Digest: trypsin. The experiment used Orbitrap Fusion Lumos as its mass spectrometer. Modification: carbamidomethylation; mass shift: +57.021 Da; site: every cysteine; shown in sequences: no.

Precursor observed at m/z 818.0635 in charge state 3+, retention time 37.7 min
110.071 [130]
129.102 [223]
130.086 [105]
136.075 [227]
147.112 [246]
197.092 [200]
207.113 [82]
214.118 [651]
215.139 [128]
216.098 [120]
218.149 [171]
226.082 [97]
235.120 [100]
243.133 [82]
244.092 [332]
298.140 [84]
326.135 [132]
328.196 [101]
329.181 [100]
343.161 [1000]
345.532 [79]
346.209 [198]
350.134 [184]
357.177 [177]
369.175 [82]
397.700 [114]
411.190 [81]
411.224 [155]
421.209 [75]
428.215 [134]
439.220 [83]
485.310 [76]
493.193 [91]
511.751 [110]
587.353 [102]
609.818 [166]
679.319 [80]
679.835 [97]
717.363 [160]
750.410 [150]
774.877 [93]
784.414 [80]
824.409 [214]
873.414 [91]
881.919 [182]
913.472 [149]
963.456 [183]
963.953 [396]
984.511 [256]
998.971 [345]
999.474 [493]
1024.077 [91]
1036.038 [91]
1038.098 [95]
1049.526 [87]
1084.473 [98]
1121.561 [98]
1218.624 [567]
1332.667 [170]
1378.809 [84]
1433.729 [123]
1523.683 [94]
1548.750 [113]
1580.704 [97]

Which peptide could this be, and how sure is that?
{"VNEIAYDVDTNPHAYYIQQAK": "high, 99%"}

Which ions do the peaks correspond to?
{"b3": 343.161, "b2": 214.118, "y10": 1218.624, "y17²⁺ 13C": 999.474, "y16²⁺ 13C": 963.953, "y17²⁺": 998.971, "int NE": 244.092, "y8": 984.511, "y1": 147.112, "Imm-Y": 136.075, "y1-H2O": 129.102, "y14²⁺": 824.409, "b2-NH3": 197.092, "y3": 346.209, "int AYD": 350.134, "y16²⁺": 963.456, "y15²⁺": 881.919, "int NEI": 357.177, "y2": 218.149, "y11": 1332.667, "y10²⁺": 609.818, "y12²⁺": 717.363, "y6": 750.410, "y7": 913.472, "int NEIA": 428.215, "b3-NH3": 326.135, "Imm-H": 110.071, "int EI-CO": 215.139, "y12": 1433.729, "int TN": 216.098, "y13": 1548.750, "y1-NH3": 130.086, "y5": 587.353, "y3-H2O": 328.196, "y3-NH3": 329.181, "int PH": 235.120, "y9": 1121.561, "int NE-H2O": 226.082, "y13²⁺": 774.877, "int YDVD": 493.193, "y15-NH3²⁺": 873.414, "b4-NH3": 439.220, "int EI": 243.133}

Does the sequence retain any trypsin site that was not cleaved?
Zero missed sites.

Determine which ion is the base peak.
m/z 343.161 is labelled b3, which refers to the first 3 residues (VNE), charge 1+.

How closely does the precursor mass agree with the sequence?
Error -0.8 ppm vs. calculated m/z 818.0642.

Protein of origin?
Aspartate carbamoyltransferase (pyrB, A0A2A6ECV3), residues 266 to 286.